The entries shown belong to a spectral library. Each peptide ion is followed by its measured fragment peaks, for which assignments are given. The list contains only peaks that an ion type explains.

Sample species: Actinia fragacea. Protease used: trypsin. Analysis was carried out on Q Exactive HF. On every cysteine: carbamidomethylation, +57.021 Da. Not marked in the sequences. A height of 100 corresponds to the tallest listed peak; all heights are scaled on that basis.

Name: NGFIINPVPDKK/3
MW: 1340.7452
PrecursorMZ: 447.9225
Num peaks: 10
120.081 100 immonium F
129.102 69 y1-H2O+
130.086 29 y1-NH3+
147.112 36 y1+
275.207 34 y2+
319.138 27 b3+
341.180 10 internal PDK
432.222 13 b4+
487.285 69 y4+
683.405 16 y6+
Conf.: 99%

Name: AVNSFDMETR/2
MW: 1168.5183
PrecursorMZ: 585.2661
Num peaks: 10
104.053 26 immonium M
120.081 75 immonium F
143.118 100 a2+
171.112 44 b2+
175.119 55 y1+
536.248 25 y4+
651.274 23 y5+
798.339 17 y6+
885.370 18 y7+
999.416 44 y8+
Conf.: 99%

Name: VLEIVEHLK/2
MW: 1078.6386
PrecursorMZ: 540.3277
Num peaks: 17
102.055 8 immonium E
110.071 19 immonium H
129.102 20 y1-H2O+
130.086 8 y1-NH3+
147.112 25 y1+
185.164 100 a2+
213.159 59 b2+
260.196 7 y2+
342.199 14 b3+
397.254 23 y3+
425.242 14 y7-H2O++
526.295 15 y4+
625.364 40 y5+
738.447 43 y6+
849.478 16 y7-H2O+
867.490 72 y7+
980.568 19 y8+
Conf.: 99%

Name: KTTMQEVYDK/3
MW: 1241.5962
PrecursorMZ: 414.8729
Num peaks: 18
101.071 35 immonium Q
102.055 25 immonium E
104.053 31 immonium M
129.102 100 y1-H2O+
130.086 26 y1-NH3+
136.075 47 immonium Y
147.112 60 y1+
212.139 10 b2-H2O+
230.149 13 b2+
244.129 14 y2-H2O+
262.139 51 y2+
331.197 15 b3+
425.202 63 y3+
524.271 24 y4+
590.294 7 b5+
635.301 10 y5-H2O+
653.316 16 y5+
764.344 16 y6-NH3+
Conf.: 99%

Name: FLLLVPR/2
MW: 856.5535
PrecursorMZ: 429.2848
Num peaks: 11
120.081 81 immonium F
175.118 11 y1+
233.164 72 a2+
255.144 20 y2-NH3+
261.159 34 b2+
272.172 15 y2+
354.212 4 y3-NH3+
371.239 20 y3+
484.323 50 y4+
597.406 100 y5+
710.488 12 y6+
Conf.: 99%

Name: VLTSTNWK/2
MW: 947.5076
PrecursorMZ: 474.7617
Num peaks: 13
129.102 66 y1-H2O+
130.086 30 y1-NH3+
147.112 45 y1+
159.091 9 immonium W
185.164 100 a2+
213.159 28 b2+
333.193 19 y2+
447.234 11 y3+
548.281 13 y4+
635.313 21 y5+
736.359 92 y6+
831.437 13 y7-H2O+
849.450 22 y7+
Conf.: 99%